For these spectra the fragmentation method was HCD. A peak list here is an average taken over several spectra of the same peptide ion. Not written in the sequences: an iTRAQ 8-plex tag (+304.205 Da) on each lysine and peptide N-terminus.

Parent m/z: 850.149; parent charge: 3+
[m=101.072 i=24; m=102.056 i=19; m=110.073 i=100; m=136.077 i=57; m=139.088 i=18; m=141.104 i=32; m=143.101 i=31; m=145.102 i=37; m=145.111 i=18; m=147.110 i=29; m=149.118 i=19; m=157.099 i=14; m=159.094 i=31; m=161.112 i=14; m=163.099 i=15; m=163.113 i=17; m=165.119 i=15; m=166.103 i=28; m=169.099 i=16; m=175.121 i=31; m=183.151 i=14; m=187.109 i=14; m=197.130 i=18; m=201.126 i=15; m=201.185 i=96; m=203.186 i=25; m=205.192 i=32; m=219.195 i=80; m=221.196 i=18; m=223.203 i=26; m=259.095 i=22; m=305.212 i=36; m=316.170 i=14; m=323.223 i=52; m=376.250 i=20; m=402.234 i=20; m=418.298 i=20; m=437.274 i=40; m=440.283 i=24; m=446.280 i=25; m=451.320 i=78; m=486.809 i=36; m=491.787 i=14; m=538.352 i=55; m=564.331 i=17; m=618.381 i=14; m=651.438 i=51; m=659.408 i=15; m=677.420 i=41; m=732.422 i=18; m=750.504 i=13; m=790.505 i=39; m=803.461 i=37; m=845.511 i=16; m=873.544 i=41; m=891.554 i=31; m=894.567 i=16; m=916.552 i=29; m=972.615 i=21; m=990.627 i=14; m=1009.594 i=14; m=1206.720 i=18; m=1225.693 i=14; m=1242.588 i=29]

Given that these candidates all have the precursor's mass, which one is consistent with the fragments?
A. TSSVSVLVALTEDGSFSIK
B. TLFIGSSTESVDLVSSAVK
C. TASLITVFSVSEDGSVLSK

C
Matched b and y fragment ions: 2 for A, 2 for B and 12 for C.

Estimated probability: 0.99
Assignments: {"102.056": "E immonium", "305.212": "cleaved tag", "451.320": "y1", "538.352": "y2", "564.331": "b3", "651.438": "y3", "659.408": "b4-H2O", "677.420": "b4", "750.504": "y4", "790.505": "b5", "873.544": "b6-H2O", "891.554": "b6", "894.567": "y6", "972.615": "b7-H2O", "990.627": "b7", "1009.594": "y7", "1206.720": "b9-H2O", "1225.693": "y9"}